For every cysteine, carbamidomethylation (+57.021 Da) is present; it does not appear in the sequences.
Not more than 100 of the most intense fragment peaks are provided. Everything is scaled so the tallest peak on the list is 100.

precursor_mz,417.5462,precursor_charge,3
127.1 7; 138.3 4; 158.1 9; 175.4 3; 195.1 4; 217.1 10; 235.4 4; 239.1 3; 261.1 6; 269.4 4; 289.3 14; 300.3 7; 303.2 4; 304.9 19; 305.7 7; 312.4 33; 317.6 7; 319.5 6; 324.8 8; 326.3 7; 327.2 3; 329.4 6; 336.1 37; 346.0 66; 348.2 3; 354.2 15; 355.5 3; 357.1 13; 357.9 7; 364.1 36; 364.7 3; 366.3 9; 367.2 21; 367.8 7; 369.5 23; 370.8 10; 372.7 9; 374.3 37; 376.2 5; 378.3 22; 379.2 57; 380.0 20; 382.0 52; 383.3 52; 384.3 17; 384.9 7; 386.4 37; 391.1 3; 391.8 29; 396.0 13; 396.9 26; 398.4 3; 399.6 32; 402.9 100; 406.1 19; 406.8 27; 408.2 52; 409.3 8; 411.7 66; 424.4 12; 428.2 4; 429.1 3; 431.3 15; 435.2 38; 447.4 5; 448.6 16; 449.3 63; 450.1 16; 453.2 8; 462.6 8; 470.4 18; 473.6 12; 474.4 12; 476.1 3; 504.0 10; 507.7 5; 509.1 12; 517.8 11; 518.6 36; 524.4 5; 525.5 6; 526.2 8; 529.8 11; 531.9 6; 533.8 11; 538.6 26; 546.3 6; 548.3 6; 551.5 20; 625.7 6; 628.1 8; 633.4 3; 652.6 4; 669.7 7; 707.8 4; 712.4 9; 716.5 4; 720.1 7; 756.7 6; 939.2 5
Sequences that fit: {"LM[+15.9949]QGKLEEMR": "good, 85%"}
Mods: oxidation on M2; Formula: C51H91N15O17S2; Theoretical neutral mass: 1249.6159 Da; Intensity explained: 9%; Precursor neutral mass: 1249.617 Da; Residues whose order the peaks leave open: L1-M2, Q3-E7, M9-R10
Ion assignments: 158.1 is y1-17, 261.1 is b2, 411.7 is p-18^3+, 428.2 is b4-18, 435.2 is y3, 473.6 is b8^2+, 529.8 is b9-18^2+

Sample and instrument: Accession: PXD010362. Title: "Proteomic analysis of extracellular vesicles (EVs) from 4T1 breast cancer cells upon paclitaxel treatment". Sample: Mus musculus. Conditions of this sample: strain: 4T1; material: extracellular vesicles; treatment: paclitaxel; time: 72 h; medium: EV-depleted medium with 5% FBS. For these measurements the instrument was LTQ Orbitrap Elite. MS2 resolution: low (0.5 m/z tolerance).